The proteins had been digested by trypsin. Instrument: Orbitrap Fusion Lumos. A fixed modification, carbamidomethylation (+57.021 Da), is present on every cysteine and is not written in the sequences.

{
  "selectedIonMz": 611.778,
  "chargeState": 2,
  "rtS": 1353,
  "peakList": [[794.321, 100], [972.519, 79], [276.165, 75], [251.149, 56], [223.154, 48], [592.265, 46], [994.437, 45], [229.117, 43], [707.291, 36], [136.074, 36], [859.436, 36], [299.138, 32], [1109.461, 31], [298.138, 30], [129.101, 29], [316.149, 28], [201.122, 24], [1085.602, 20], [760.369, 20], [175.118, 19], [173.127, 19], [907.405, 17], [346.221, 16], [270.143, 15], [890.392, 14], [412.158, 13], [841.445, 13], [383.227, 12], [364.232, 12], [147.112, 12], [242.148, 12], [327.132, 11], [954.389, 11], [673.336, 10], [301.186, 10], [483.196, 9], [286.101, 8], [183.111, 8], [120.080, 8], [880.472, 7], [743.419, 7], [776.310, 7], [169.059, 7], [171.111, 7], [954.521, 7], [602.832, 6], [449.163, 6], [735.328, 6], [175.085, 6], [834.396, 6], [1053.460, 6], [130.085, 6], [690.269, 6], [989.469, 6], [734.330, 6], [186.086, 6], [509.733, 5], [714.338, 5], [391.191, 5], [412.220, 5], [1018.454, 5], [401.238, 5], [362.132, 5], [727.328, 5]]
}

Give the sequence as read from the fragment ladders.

The precursor sits at m/z 611.778 with charge 2+, so the neutral mass is 1221.541 Da.

y series, read from the C-terminus, beginning at water plus a proton (19.018):
y1 175.118: +156.100 = R
y2 276.165: +101.047 = T
y3 391.191: +115.026 = D
y5 592.265: +201.074 = a gap, perhaps N + S
y6 707.291: +115.026 = D
y7 794.321: +87.030 = S
y8 907.405: +113.084 = L/I
y9 994.437: +87.032 = S
y10 1109.461: +115.024 = D
Taking the last y ion from MH+ leaves 113.09 = L/I

b series, N-terminal end first, starting from the mass of a proton (1.007):
b2 229.117: +228.110 = a gap, perhaps D + L/I, or E + V, or M + P
b3 316.149: +87.032 = S

These steps get as far as LDSLSD<gap 201.074>DTR, leaving the gaps open. L is written for L/I.

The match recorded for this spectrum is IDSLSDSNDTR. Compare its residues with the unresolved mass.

- SN: calculated 201.075, observed 201.074
Whole peptide: calculated 1221.547 Da, measured 1221.541.

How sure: 99%
Identified fragments:
y1: 175.118
a2: 201.122
b2: 229.117
y2: 276.165
b3-H2O: 298.138
b3: 316.149
y3: 391.191
y5: 592.265
y6-NH3: 690.269
y6: 707.291
y7-H2O: 776.310
y7: 794.321
y8: 907.405
y9: 994.437
y10: 1109.461
Likely co-fragmented peptide: HLIVSPHYTR, charge 2, m/z 611.83; its peaks: b2 251.149, b3 364.232, y5 673.336, y6 760.369, y7 859.436, y8 972.519, y9 1085.602